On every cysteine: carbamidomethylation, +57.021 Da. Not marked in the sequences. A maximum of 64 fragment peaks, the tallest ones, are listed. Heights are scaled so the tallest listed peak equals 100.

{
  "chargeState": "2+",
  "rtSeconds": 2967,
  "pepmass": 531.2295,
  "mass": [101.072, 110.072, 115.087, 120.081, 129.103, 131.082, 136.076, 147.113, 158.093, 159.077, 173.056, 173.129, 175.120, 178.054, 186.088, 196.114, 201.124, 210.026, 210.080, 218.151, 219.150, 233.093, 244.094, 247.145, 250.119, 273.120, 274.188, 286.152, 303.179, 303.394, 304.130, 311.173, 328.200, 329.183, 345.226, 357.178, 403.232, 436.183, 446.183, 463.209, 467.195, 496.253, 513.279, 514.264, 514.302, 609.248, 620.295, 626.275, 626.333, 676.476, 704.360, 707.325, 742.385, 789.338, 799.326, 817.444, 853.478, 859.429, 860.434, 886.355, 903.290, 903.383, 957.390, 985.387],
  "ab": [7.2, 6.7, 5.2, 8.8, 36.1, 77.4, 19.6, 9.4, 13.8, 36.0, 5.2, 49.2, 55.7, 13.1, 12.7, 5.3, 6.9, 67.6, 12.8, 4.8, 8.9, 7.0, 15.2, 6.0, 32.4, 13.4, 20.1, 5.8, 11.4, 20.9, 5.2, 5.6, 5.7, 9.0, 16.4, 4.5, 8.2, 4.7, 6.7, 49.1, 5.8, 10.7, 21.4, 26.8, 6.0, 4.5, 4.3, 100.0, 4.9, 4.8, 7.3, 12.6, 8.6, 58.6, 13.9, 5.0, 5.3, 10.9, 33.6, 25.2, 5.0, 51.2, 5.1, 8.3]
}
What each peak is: imm Q = 101.072, a2 = 131.082, imm Y = 136.076, y1-NH3 = 158.093, b2 = 159.077, y1 = 175.120, internal AN = 186.088, b3 = 273.120, y2-NH3 = 286.152, y2 = 303.179, b4 = 436.183, y3-NH3 = 446.183, y3 = 463.209, y4-NH3 = 609.248, y4 = 626.275, y5 = 789.338, y6-NH3 = 886.355, y6 = 903.383, y7-NH3 = 957.390
Proposed sequence: SANYYCQR, probability 99%
PTMs: only the fixed ones
Molecular formula: C44H64N14O15S
Calculated mass: 1060.4396 Da
Mass error: +4.5 ppm
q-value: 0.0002
Protein's organism: Drosophila melanogaster

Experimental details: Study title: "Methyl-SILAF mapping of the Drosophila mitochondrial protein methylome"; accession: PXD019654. This sample is of Drosophila melanogaster origin. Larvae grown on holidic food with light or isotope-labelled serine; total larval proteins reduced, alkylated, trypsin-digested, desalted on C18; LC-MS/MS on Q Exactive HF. The proteins had been digested by trypsin. Fragmentation method: HCD.